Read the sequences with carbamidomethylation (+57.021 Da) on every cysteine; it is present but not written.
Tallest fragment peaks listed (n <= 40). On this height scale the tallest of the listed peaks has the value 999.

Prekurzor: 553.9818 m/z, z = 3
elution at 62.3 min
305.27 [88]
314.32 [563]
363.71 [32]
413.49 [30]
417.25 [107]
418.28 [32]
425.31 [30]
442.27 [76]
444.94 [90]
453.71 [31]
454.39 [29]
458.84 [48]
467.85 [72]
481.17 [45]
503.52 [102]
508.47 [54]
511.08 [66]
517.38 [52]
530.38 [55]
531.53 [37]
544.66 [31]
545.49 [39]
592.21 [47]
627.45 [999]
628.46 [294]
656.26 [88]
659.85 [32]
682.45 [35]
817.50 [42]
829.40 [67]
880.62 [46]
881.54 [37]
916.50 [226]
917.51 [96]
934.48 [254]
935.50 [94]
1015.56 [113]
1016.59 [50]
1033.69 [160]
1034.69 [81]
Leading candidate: EGYLEKDVVPIAAKK (very strong, 99%)
Mods: none | Monoisotopic mass: 1658.9243 Da | Precursor mass error: -0.5 ppm | Matched intensity: 72% | Bond coverage: 7 of 14 | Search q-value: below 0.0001 | Measured neutral mass: 1658.924 Da | Residues the ladder does not order: E1-Y3, L4-E5, K6-D7, A12-K15
Fragment matches: 314.32 y9+++ or y6++, 363.71 y7++, 413.49 y8++, 417.25 y4, 458.84 b8-H2O++, 467.85 b8++, 517.38 b9++, 530.38 y5, 592.21 b5, 627.45 y6, 628.46 y6 13C, 656.26 y12++, 916.50 b8-H2O, 917.51 b8-H2O 13C, 934.48 b8, 935.50 b8 13C, 1015.56 b9-H2O, 1016.59 b9-H2O 13C

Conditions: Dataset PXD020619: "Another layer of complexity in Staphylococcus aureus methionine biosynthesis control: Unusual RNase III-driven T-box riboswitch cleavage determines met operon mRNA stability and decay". Species of origin: Staphylococcus aureus subsp. aureus str. Newman. Proteolysis: trypsin. Fragmentation: CID. MS2 resolution: low (0.5 m/z tolerance).